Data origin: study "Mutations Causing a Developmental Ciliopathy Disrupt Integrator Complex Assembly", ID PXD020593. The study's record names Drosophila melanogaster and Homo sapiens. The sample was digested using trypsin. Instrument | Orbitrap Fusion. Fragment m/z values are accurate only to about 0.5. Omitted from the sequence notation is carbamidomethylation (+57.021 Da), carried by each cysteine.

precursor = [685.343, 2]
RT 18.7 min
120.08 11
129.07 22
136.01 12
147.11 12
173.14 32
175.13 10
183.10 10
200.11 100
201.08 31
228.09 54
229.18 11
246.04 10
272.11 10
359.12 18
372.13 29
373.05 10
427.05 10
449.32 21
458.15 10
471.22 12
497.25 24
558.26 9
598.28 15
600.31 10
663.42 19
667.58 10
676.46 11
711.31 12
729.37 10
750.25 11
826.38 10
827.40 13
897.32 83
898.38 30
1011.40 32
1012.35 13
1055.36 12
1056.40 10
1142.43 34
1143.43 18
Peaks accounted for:
| m/z | ion |
|---|---|
| 147.11 | y1 |
| 372.13 | y4 |
| 471.22 | y5 |
| 600.31 | y6 |
| 729.37 | y7 |
| 897.32 | y9 |
| 449.32 | y9²⁺ |
| 1011.40 | y10 |
| 1142.43 | y11 |
| 228.09 | b2 |
| 359.12 | b3 |
| 1055.36 | b10 |
| 129.07 | y1-H2O |
| 711.31 | y7-H2O |
| 497.25 | y10-H2O²⁺ |
| 200.11 | a2 |
| 676.46 | precursor-H2O²⁺ |
| 373.05 | y4 isotope |
| 898.38 | y9 isotope |
| 1012.35 | y10 isotope |
| 1143.43 | y11 isotope |
Best hit: NIMNPAEEVGPAK [firm]
Elemental formula: C58H96N16O20S | Bond coverage: 9 of 12 | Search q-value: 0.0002 | Protein match: GM15303p (Polr1G, Q9V493) | Protein's organism: Drosophila melanogaster | Precursor neutral mass: 1368.671 Da | Stretches of unproven order: N1-I2, P5-A6, P11-A12